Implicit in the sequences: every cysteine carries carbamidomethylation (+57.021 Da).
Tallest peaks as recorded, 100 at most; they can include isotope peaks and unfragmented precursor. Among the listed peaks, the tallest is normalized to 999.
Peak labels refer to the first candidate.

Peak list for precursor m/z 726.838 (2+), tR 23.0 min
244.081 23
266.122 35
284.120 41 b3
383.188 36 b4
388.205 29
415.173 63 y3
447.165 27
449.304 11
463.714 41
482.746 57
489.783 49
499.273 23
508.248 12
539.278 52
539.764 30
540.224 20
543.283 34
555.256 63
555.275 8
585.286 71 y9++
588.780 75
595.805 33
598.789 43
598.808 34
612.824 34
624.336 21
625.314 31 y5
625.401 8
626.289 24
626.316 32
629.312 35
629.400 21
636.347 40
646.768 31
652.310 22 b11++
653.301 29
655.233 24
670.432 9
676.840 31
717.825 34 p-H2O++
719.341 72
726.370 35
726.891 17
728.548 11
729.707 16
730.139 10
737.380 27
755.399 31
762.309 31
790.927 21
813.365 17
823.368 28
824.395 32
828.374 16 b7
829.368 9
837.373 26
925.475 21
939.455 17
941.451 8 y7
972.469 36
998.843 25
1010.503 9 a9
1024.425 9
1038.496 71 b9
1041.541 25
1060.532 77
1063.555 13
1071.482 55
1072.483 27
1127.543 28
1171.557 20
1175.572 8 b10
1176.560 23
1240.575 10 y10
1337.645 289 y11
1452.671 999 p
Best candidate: DPAVECRPIHQM
Assignment confidence: 0.98
Lower-ranked matches: none in contention
Modifications: only the fixed ones; Molecular formula: C60H97N19O19S2; Theoretical neutral mass: 1451.6650 Da; Species: Caulobacter vibrioides; Observed mass: 1451.661 Da; Residues the ladder does not order: C6-R7, P8-I9

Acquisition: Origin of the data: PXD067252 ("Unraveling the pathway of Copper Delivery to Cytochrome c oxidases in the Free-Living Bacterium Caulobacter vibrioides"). Sample source (organism): Caulobacter vibrioides NA1000. Conditions of this sample: strain: NA1000; material: whole cells. The sample was digested using trypsin. Measurements were performed with timsTOF Pro as the instrument.